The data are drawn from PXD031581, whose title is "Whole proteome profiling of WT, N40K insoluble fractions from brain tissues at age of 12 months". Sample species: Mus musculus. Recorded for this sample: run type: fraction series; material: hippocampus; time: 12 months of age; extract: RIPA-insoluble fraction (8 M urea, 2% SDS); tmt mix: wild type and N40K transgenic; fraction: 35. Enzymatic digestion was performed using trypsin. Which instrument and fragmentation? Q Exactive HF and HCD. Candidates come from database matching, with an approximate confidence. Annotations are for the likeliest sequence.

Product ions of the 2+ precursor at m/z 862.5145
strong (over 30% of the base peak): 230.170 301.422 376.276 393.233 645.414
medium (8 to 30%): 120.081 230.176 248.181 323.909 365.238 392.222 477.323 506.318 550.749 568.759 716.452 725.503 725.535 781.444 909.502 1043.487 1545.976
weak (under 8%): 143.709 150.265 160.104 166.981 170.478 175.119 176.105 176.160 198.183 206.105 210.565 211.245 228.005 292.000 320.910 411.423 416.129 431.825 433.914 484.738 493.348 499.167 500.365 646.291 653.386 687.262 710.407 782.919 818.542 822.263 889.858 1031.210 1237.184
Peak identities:
intact tag: 230.170
y(4): 645.414
b(1): 393.233
y(1): 376.276
a(1): 365.238
b(2): 506.318
b(5): 781.444
b(6): 909.502
Imm-F: 120.081
y(2): 477.323
y(5): 716.452
b(4): 710.407
b(3): 653.386
What it could be:
* [TMT6plex]-YIFGAQVAPATK[TMT6plex]	0.99
Theoretical neutral mass: 1723.0074 Da; Intensity explained: 46%; Bonds covered: 10 of 11; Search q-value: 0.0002; Protein match: Protocadherin 9 (Pcdh9, F8VPK8); Protein positions: 289-300